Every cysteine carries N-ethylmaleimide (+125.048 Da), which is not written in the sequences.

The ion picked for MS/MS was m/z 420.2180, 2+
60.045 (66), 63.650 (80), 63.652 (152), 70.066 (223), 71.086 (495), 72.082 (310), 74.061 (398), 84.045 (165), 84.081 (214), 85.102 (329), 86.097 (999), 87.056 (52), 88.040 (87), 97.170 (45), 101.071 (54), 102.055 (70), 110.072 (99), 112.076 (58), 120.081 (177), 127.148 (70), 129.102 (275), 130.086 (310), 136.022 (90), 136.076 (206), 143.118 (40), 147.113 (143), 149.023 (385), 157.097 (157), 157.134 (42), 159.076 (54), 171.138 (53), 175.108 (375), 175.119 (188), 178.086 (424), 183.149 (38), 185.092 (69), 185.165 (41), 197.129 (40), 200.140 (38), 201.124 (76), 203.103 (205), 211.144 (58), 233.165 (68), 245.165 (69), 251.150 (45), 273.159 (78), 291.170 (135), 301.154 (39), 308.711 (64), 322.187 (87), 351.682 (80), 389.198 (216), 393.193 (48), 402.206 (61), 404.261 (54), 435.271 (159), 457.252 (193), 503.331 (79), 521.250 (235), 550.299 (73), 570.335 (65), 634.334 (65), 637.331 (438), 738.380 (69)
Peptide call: TTSDLFR (high)
Modifications: none
Molecular formula: C36H58N10O13
Intensity explained: 34%
Bonds covered: 6 of 6
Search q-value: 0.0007
Protein: Mitochondrial proton/calcium exchanger protein (Letm1, P91927)
Position in protein: 230-236
Protein's organism: Drosophila melanogaster
Residues the ladder does not order: none
Identified fragments: imm. S = 60.045, a1 = 74.061, imm. L/I = 86.097, imm. D = 88.040, imm. F = 120.081, a2 = 175.108, y1 = 175.119, b2-H2O = 185.092, b2 = 203.103, y2 = 322.187, y3 = 435.271, y4 = 550.299, y5 = 637.331, y6 = 738.380

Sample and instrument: The biological material was derived from Drosophila melanogaster. Sample conditions: strain: S2R+; material: cells; genotype: control knockdown (lacZ dsRNA). Peptides were produced with trypsin as the protease. Spectra were acquired by HCD fragmentation; the instrument was Q Exactive Plus.